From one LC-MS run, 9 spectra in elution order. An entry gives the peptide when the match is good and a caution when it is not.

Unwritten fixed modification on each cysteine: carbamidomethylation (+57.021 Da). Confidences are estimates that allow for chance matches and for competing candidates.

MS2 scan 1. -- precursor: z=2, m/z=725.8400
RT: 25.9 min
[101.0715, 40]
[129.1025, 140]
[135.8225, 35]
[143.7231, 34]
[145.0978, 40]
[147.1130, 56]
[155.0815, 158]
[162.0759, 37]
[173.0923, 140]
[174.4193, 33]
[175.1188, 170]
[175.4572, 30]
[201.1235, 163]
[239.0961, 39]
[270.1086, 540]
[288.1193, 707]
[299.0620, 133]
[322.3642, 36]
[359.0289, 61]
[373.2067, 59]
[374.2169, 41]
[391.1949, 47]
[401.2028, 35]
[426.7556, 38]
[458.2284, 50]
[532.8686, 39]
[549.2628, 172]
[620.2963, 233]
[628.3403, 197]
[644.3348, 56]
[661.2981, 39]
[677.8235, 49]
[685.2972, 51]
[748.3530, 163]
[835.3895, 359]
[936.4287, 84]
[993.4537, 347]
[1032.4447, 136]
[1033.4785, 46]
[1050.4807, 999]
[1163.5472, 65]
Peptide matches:
#1 ATDLGGTSQAGTSQ[Deamidated]R [99%]
Theoretical neutral mass: 1449.6696 Da
Bonds covered: 11 of 14
Observed mass: 1449.665 Da
Assigned peaks: 175.1188: y1 | 391.1949: y3 | 549.2628: y5 | 620.2963: y6 | 748.3530: y7 | 835.3895: y8 | 936.4287: y9 | 993.4537: y10 | 1050.4807: y11 | 1163.5472: y12 | 173.0923: b2 | 288.1193: b3 | 401.2028: b4 | 458.2284: b5 | 155.0815: b2-H2O | 270.1086: b3-H2O | 145.0978: a2 | 373.2067: a4 | 101.0715: immonium Q

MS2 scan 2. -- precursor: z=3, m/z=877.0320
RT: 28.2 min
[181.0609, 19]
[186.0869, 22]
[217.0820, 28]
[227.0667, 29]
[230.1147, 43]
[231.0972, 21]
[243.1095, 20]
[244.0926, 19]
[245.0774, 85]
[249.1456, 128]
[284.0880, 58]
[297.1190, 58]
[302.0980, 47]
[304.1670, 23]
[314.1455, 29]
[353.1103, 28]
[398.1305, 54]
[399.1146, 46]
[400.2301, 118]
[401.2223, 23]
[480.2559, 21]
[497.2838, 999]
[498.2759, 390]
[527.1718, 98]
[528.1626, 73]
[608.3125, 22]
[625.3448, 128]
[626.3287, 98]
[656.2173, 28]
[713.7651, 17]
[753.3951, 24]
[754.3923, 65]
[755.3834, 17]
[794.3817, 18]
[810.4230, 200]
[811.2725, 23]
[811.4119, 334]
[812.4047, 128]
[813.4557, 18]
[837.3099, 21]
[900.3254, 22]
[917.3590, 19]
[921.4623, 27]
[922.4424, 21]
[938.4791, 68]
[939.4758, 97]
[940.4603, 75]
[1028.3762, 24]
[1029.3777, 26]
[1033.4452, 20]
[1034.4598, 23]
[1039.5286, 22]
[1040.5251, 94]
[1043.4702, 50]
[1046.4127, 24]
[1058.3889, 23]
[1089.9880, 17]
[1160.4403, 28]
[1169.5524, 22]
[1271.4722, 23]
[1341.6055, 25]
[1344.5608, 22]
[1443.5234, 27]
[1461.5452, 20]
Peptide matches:
#1 EDGNEEDKENQGDETQGQ[Deamidated]QPPQR [45%]
#2 EDGNEEDKENQGDETQGQQ[Deamidated]PPQR [45%]
#3 EDGNEEDKENQGDETQGQQPPQ[Deamidated]R [10%]
Too few site-determining ions to place the modification firmly.
Observed mass: 2628.074 Da
Assigned peaks for the leading candidate: 400.2301: y3 | 497.2838: y4 | 249.1456: y4++ | 625.3448: y5 | 754.3923: y6 | 811.4119: y7 | 939.4758: y8 | 1040.5251: y9 | 1169.5524: y10 | 1341.6055: y12 | 245.0774: b2 | 302.0980: b3 | 917.3590: b8 | 1160.4403: b10 | 480.2559: y4-NH3 | 608.3125: y5-NH3 | 794.3817: y7-NH3 | 922.4424: y8-NH3 | 1034.4598: y18-NH3++ | 227.0667: b2-H2O | 284.0880: b3-H2O | 398.1305: b4-H2O | 399.1146: b4-NH3 | 527.1718: b5-H2O | 528.1626: b5-NH3 | 656.2173: b6-H2O | 900.3254: b8-NH3 | 1028.3762: b9-H2O | 1029.3777: b9-NH3 | 1271.4722: b11-NH3 | 1443.5234: b13-NH3 | 837.3099: b15-NH3++ | 1058.3889: b19-NH3++ | 217.0820: a2 | 186.0869: internal-QG | 230.1147: internal-TQ | 231.0972: internal-ET | 243.1095: internal-NQ | 244.0926: internal-NE

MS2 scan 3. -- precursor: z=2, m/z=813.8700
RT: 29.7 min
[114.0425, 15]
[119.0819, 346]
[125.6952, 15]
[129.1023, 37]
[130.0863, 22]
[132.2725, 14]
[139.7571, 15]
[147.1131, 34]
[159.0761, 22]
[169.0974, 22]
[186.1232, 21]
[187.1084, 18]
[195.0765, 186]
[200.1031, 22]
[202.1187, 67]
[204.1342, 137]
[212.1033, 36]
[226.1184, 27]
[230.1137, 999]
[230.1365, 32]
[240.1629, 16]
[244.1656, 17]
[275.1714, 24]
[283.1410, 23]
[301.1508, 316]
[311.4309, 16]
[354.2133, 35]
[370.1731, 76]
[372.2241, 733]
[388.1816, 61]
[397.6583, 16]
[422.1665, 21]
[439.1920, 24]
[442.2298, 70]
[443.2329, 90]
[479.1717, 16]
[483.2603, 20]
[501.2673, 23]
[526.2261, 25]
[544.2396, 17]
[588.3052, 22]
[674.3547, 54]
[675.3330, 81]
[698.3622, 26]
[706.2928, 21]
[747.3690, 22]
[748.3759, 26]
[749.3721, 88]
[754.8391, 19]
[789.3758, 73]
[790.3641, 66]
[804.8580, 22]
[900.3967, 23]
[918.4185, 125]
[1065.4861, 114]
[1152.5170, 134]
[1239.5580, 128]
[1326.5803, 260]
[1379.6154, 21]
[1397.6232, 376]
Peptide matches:
#1 TQASSSFQDSSQ[Deamidated]PAGK [98%]
Theoretical neutral mass: 1625.7169 Da
Bonds covered: 14 of 15
Observed mass: 1625.725 Da
Assigned peaks: 147.1131: y1 | 204.1342: y2 | 275.1714: y3 | 372.2241: y4 | 501.2673: y5 | 588.3052: y6 | 675.3330: y7 | 790.3641: y8 | 918.4185: y9 | 1065.4861: y10 | 1152.5170: y11 | 1239.5580: y12 | 1326.5803: y13 | 1397.6232: y14 | 230.1137: b2 | 301.1508: b3 | 388.1816: b4 | 129.1023: y1-H2O | 130.0863: y1-NH3 | 186.1232: y2-H2O | 187.1084: y2-NH3 | 354.2133: y4-H2O | 1379.6154: y14-H2O | 212.1033: b2-H2O | 283.1410: b3-H2O | 370.1731: b4-H2O | 544.2396: b6-H2O | 202.1187: a2 | 804.8580: parent-H2O++ | 159.0761: internal-AS | 169.0974: internal-PA | 200.1031: internal-QA | 226.1184: internal-PAG

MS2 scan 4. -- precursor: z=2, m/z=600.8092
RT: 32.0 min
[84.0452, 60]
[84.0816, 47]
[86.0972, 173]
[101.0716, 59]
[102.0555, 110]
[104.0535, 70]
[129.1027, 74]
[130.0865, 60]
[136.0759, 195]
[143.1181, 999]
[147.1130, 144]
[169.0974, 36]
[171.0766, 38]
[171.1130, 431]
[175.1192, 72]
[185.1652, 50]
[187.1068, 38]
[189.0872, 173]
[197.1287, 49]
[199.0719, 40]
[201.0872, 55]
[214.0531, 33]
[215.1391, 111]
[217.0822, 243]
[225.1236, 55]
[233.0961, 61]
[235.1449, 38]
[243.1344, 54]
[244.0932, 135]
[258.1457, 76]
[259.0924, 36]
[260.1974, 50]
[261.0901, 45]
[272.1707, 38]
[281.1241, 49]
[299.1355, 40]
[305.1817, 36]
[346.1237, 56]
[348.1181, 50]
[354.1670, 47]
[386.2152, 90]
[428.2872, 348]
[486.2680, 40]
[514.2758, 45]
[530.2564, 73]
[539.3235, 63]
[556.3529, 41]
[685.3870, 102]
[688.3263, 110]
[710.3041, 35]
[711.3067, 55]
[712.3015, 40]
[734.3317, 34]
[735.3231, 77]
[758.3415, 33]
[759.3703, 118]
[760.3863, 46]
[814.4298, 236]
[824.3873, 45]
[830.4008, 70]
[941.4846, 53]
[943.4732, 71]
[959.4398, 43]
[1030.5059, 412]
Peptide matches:
#1 AVSEEQ[Deamidated]QPALK [95%]
Theoretical neutral mass: 1199.6034 Da
Bonds covered: 7 of 10
Observed mass: 1199.604 Da
Assigned peaks: 147.1130: y1 | 260.1974: y2 | 428.2872: y4 | 685.3870: y6 | 814.4298: y7 | 943.4732: y8 | 1030.5059: y9 | 171.1130: b2 | 258.1457: b3 | 129.1027: y1-H2O | 130.0865: y1-NH3 | 539.3235: y5-NH3 | 143.1181: a2 | 169.0974: internal-PA | 187.1068: internal-VS | 189.0872: internal-SE-CO | 199.0719: internal-SE-H2O | 217.0822: internal-SE | 259.0924: internal-EE | 346.1237: internal-SEE | 84.0452: immonium E-H2O | 84.0816: immonium K-NH3 | 86.0972: immonium L/I | 101.0716: immonium Q | 102.0555: immonium E

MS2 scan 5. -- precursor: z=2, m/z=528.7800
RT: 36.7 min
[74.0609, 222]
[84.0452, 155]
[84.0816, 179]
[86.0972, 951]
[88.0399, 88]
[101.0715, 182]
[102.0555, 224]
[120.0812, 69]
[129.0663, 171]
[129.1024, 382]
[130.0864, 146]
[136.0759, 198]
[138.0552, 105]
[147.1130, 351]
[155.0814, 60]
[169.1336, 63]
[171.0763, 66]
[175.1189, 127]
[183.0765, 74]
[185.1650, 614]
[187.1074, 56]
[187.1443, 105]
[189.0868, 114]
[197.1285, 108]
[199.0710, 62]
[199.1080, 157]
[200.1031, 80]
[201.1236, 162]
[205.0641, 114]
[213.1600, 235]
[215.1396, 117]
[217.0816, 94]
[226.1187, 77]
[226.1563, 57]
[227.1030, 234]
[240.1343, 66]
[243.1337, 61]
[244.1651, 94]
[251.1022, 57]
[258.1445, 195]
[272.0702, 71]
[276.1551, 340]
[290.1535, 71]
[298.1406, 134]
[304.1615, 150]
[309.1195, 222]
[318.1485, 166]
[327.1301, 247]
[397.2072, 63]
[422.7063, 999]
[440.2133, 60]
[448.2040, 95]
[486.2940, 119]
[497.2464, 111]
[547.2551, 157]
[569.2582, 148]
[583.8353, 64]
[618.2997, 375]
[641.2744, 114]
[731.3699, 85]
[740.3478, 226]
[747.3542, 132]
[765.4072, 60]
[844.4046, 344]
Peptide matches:
#1 LVPEAVGDQ[Deamidated]K [99%]
Theoretical neutral mass: 1055.5499 Da
Bonds covered: 5 of 9
Observed mass: 1055.545 Da
Assigned peaks: 147.1130: y1 | 276.1551: y2 | 448.2040: y4 | 747.3542: y7 | 844.4046: y8 | 422.7063: y8++ | 213.1600: b2 | 129.1024: y1-H2O | 130.0864: y1-NH3 | 258.1445: y2-H2O | 185.1650: a2 | 169.1336: internal-VP-CO | 197.1285: internal-VP | 199.1080: internal-PE-CO | 227.1030: internal-PE | 298.1406: internal-PEA | 397.2072: internal-VPEA | 569.2582: internal-PEAVGD | 84.0452: immonium E-H2O | 84.0816: immonium K-NH3 | 86.0972: immonium L/I | 88.0399: immonium D | 102.0555: immonium E

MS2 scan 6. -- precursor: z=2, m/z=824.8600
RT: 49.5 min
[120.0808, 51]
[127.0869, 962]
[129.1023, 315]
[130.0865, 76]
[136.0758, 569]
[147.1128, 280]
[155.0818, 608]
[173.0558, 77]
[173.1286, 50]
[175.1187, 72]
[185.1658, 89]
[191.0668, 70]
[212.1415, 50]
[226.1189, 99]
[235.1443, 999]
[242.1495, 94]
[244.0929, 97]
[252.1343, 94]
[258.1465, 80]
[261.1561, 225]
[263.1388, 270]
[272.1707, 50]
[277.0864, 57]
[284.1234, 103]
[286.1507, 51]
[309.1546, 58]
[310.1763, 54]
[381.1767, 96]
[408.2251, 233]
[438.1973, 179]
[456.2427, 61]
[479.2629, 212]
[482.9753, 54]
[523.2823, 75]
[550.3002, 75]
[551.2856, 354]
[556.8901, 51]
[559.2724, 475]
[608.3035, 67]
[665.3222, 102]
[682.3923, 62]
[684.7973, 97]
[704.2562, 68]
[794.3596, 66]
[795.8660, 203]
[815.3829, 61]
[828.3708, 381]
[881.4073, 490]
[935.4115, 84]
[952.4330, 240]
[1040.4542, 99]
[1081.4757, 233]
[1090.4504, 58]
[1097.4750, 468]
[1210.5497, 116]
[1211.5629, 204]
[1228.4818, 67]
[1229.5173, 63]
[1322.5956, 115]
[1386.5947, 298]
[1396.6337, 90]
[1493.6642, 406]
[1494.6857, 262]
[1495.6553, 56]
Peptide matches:
#1 YVGTM[Oxidation]EASEDAAFNK [99%]
Theoretical neutral mass: 1647.7087 Da
Bonds covered: 11 of 14
Observed mass: 1647.705 Da
Assigned peaks: 147.1128: y1 | 261.1561: y2 | 408.2251: y3 | 479.2629: y4 | 550.3002: y5 | 665.3222: y6 | 794.3596: y7 | 881.4073: y8 | 952.4330: y9 | 1081.4757: y10 | 1386.5947: y13 | 263.1388: b2 | 129.1023: y1-H2O | 130.0865: y1-NH3 | 935.4115: y9-NH3 | 1322.5956: y13-CH4SO | 684.7973: y13-H2O++ | 235.1443: a2 | 258.1465: internal-VGT | 120.0808: immonium F | 136.0758: immonium Y

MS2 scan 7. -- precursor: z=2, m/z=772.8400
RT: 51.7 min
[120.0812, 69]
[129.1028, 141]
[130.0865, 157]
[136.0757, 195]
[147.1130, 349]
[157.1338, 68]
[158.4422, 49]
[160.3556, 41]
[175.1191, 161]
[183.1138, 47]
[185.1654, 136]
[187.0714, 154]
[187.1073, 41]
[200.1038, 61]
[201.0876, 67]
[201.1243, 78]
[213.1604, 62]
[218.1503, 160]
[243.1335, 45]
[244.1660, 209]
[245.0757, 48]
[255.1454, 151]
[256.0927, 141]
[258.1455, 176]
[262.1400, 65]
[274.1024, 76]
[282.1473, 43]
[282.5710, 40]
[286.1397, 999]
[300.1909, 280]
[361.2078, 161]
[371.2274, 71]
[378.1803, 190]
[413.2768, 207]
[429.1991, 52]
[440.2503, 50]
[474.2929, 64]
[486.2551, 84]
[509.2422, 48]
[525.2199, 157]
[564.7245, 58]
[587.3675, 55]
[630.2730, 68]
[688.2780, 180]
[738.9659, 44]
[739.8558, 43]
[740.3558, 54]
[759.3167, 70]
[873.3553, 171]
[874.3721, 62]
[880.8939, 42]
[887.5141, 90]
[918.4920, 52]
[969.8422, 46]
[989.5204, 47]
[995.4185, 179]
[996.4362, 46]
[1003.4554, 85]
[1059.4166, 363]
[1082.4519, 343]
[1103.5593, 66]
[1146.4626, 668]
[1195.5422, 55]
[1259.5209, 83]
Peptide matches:
#1 ADVLSGENAYM[Oxidation]CAK [99%]
Theoretical neutral mass: 1543.6647 Da
Bonds covered: 11 of 13
Observed mass: 1543.665 Da
Assigned peaks: 147.1130: y1 | 218.1503: y2 | 378.1803: y3 | 525.2199: y4 | 688.2780: y5 | 759.3167: y6 | 873.3553: y7 | 1059.4166: y9 | 1146.4626: y10 | 630.2730: y11++ | 187.0714: b2 | 286.1397: b3 | 486.2551: b5 | 129.1028: y1-H2O | 130.0865: y1-NH3 | 201.1243: y2-NH3 | 995.4185: y9-CH4SO | 1082.4519: y10-CH4SO | 564.7245: y10-H2O++ | 1195.5422: y11-CH4SO | 258.1455: a3 | 185.1654: internal-VL-CO | 213.1604: internal-VL | 256.0927: internal-SGE-H2O | 274.1024: internal-SGE | 300.1909: internal-VLS | 136.0757: immonium Y

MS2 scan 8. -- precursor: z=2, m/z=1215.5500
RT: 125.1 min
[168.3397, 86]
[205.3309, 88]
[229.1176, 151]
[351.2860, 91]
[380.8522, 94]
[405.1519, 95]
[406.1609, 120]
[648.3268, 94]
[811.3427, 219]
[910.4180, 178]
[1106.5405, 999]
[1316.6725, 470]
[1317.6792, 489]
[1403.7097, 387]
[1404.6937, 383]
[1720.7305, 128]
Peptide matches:
#1 DIFEEDN[Deamidated]YSPIPVVNEEEYK [55%]
#2 DIFEEDNYSPIPVVNEEEYK selected as M+1 [35%]
A deamidated peptide is hard to tell from a heavier isotope of the unmodified one.
Observed mass: 2429.085 Da
Assigned peaks for the leading candidate: 811.3427: y6 | 910.4180: y7 | 1106.5405: y9 | 1316.6725: y11 | 1403.7097: y12 | 229.1176: b2 | 406.1609: internal-FEE | 1317.6792: y11 M+1

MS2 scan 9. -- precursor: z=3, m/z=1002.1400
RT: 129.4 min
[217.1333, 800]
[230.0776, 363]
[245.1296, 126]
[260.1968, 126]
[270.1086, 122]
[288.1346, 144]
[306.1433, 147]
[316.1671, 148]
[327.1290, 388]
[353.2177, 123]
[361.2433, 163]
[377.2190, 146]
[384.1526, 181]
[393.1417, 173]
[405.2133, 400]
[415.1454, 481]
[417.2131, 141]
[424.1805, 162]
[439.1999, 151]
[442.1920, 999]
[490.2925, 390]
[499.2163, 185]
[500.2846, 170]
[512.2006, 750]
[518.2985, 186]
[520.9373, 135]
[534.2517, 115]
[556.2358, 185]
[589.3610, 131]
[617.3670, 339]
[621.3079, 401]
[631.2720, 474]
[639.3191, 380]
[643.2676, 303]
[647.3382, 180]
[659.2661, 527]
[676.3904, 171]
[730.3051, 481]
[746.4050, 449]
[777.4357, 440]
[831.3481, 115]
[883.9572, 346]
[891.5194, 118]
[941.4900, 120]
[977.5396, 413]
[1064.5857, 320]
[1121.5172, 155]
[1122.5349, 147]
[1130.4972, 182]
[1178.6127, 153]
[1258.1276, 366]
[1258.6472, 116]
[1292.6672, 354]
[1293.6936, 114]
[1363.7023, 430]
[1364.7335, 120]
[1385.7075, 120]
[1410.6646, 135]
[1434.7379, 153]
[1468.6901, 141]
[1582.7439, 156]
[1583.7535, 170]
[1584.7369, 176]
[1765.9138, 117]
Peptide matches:
#1 QSTDPFATSSTDPFSAANNSSITSVETLK selected as M+1 [85%]
Theoretical neutral mass: 3002.3993 Da
Bonds covered: 13 of 28
Observed mass: 3003.398 Da (M+1 peak)
Assigned peaks: 260.1968: y2 | 361.2433: y3 | 490.2925: y4 | 589.3610: y5 | 676.3904: y6 | 777.4357: y7 | 977.5396: y9 | 1064.5857: y10 | 1178.6127: y11 | 1292.6672: y12 | 1363.7023: y13 | 1434.7379: y14 | 1765.9138: y17 | 415.1454: b4-NH3 | 512.2006: b5-NH3 | 659.2661: b6-NH3 | 730.3051: b7-NH3 | 831.3481: b8-NH3 | 288.1346: internal-FSA-H2O | 306.1433: internal-FSA | 316.1671: internal-PFA | 417.2131: internal-PFAT

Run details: The sample comes from Homo sapiens. Experimental condition: strain: UT-7; material: cultured cells; fraction: SCX fraction 1; method: Q Exactive, label-free. Peptides were generated by digestion with trypsin. MS/MS fragmentation: HCD.